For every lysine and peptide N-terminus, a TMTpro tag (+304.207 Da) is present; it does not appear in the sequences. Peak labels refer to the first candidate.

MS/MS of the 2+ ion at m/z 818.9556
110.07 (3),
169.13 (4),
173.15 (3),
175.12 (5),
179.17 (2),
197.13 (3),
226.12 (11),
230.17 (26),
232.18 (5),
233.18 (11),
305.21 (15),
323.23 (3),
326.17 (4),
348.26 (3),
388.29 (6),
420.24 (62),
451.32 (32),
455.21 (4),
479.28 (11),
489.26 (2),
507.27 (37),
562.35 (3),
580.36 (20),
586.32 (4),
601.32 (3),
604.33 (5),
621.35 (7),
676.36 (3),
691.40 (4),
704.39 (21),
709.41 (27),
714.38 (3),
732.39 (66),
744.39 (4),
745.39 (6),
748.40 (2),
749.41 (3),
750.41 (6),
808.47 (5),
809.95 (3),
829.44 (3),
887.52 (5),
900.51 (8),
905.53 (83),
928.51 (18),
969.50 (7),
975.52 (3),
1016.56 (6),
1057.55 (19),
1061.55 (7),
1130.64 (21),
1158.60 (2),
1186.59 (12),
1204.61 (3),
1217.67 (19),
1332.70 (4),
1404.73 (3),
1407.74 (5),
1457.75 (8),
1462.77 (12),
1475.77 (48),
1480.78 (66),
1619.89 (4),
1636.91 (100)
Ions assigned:
ion	m/z
p+	1636.91
y5+	905.53
b4+	732.39
b1+	420.24
b2+	507.27
y1+	451.32
y3+	709.41
y7+	1130.64
a4+	704.39
y2+	580.36
b7+	1057.55
y8+	1217.67
b6+	928.51
intact tag	305.21
b8+	1186.59
a2+	479.28
internal-PQ	226.12
a6+	900.51
y6-NH3+	1016.56
y5-H2O+	887.52
b3+	604.33
y4+	808.47
internal-PVEE	455.21
y3-H2O+	691.40
internal-PVE	326.17
internal-PV-CO	169.13
b3-H2O+	586.32
p-H2O++	809.95
internal-PV	197.13
y2-H2O+	562.35
b4-H2O+	714.38
b5+	829.44
a8+	1158.60
b2-H2O+	489.26
Peptide matches:
1. DSPQPVEEK, 99%
Molecular formula: C59[13C]14H119N13[15N]4O24 | Precursor error: +0.1 ppm | Matched intensity: 70% | Bonds covered: 8 of 8 | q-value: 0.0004 | Taxon: Homo sapiens | Neutral mass: 1635.897 Da | Order taken from the database: none

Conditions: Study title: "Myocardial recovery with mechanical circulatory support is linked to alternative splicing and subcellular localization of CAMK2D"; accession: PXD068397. The sample analysed here came from Homo sapiens. Proteins were cut into peptides with trypsin. Recorded on Q Exactive HF-X. Fragment m/z values are singly charged equivalents where a charge could be assigned, and as recorded otherwise.